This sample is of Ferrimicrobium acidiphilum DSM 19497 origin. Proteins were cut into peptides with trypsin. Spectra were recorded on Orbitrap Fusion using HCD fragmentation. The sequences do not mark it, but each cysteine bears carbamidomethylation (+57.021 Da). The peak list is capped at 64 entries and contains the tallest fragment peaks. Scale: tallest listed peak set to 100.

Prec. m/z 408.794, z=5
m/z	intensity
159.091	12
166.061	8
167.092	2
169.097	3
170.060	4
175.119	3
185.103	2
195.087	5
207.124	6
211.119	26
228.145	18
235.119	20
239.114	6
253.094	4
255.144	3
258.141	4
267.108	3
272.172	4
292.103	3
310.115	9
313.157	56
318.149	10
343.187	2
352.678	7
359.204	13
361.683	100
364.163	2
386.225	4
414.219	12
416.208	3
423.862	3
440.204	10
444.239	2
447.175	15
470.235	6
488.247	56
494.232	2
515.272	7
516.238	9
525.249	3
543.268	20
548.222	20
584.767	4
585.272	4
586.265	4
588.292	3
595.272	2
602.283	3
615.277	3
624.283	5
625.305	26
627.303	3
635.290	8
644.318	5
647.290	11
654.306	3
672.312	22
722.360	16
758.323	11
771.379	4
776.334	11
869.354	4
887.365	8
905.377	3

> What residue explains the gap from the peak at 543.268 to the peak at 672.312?
The peaks are 129.044 apart, matching glutamate (E) with residue mass 129.043.

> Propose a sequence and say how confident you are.
#1 ARWQ[Deamidated]EVTHGHDPHESPR - very strong, 98%

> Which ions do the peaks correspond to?
| m/z | ion |
|---|---|
| 159.091 | W immonium |
| 167.092 | int HG-28 |
| 175.119 | y1 |
| 195.087 | int HG |
| 207.124 | int PH-28 |
| 211.119 | b2-17 |
| 228.145 | b2 |
| 235.119 | int PH |
| 239.114 | int TH |
| 253.094 | int HD |
| 255.144 | y2-17 |
| 267.108 | int HE |
| 272.172 | y2 |
| 310.115 | int GHD |
| 313.157 | y5^2 |
| 343.187 | int RW |
| 352.678 | y6-18^2 |
| 359.204 | y3 |
| 361.683 | y6^2 |
| 364.163 | int PHE |
| 423.862 | y11^3 |
| 440.204 | b11^3 |
| 447.175 | int HGHD |
| 470.235 | y4-18 |
| 488.247 | y4 |
| 515.272 | a4 |
| 516.238 | y9^2 |
| 543.268 | b4 |
| 584.767 | y10^2 |
| 585.272 | y10^2 isotope |
| 602.283 | b10^2 |
| 625.305 | y5 |
| 635.290 | y11^2 |
| 644.318 | a5 |
| 654.306 | b5-18 |
| 672.312 | b5 |
| 722.360 | y6 |
| 771.379 | b6 |